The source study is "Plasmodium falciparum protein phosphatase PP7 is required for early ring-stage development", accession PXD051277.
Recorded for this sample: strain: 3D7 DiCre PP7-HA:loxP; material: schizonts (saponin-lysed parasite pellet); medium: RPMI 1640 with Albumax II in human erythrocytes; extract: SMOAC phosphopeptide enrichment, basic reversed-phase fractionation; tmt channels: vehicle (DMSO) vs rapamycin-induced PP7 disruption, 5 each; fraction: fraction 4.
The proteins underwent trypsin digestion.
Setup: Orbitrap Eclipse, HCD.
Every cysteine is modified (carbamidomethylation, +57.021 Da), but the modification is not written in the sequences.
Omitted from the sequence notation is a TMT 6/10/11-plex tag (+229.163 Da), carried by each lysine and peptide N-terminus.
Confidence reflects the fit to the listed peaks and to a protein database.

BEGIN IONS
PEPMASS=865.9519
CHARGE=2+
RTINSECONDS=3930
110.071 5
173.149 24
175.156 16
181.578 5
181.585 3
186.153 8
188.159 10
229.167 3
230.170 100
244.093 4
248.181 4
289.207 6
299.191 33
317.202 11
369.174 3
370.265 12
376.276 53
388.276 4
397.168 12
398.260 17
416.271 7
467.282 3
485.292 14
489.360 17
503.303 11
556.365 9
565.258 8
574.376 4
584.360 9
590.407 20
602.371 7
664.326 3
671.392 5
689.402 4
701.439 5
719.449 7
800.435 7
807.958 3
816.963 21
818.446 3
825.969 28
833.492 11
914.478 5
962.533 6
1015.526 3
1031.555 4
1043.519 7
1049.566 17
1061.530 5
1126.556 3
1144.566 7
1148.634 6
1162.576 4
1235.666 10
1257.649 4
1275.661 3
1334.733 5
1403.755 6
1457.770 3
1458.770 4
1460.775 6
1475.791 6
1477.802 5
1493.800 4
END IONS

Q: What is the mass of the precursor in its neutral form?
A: Subtract 1.00728 from the m/z and multiply the result by 2: 1729.889 Da.

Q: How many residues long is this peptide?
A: 11 residues in total.

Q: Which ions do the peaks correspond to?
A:
- whole tag, 230.170
- EN internal, 244.093
- a1, 369.174
- y1, 376.276
- b1, 397.168
- b2-H3PO4, 398.260
- b3-H3PO4, 485.292
- y2, 489.360
- b3-H2O, 565.258
- b4-H3PO4, 584.360
- y3, 590.407
- b4-H2O, 664.326
- b5-H3PO4, 671.392
- y4-H2O, 701.439
- y4, 719.449
- b6-H3PO4, 800.435
- precursor-H3PO4^2, 816.963
- y5, 833.492
- b7-H3PO4, 914.478
- y6, 962.533
- y7-H2O, 1031.555
- b8-H3PO4, 1043.519
- y7, 1049.566
- b9-H3PO4, 1144.566
- y8, 1148.634
- y9, 1235.666
- b10-H3PO4, 1257.649
- y10, 1334.733

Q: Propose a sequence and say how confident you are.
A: S[Phospho]VSVSENETIK
Conf.: confident

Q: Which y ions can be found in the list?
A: y1, y2, y3, y4, y5, y6, y7, y8, y9 and y10.

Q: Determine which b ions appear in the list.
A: b1.